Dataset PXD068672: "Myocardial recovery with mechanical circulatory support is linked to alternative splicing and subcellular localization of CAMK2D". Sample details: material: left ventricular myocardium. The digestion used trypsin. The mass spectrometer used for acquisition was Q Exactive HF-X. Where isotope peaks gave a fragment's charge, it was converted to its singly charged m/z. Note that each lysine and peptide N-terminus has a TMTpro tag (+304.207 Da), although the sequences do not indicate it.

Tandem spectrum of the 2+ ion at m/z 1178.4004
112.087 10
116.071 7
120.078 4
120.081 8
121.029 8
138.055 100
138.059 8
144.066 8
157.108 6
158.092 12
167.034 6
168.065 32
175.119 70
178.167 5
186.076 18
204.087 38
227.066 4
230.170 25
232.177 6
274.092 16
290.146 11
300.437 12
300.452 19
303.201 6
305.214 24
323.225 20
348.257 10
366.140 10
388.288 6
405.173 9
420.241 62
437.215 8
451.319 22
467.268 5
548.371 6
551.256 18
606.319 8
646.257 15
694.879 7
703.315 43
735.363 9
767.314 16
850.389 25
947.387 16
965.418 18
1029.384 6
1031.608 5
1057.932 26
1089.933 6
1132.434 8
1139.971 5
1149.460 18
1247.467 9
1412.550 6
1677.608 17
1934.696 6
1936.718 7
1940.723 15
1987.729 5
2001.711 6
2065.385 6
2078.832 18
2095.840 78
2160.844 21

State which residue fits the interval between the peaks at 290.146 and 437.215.
For a gap of 147.069, the match is phenylalanine (F), with residue mass 147.068.

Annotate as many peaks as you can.
175.119 (y(1)); 290.146 (y(2)); 437.215 (y(3)); 551.256 (y(4)); 420.241 (b(1)); 606.319 (b(2)); 735.363 (b(3)); 850.389 (b(4)); 965.418 (b(5)); 157.108 (y(1)-H2O); 158.092 (y(1)-NH3); 767.314 (y(6)-H3PO4); 1149.460 (b(7)-H3PO4); 112.087 (imm R-NH3); 120.081 (imm F); 305.214 (cleaved tag)

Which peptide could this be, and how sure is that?
  DWEDDS(+79.97)DEDM(+15.99)S(+79.97)NFDR | very strong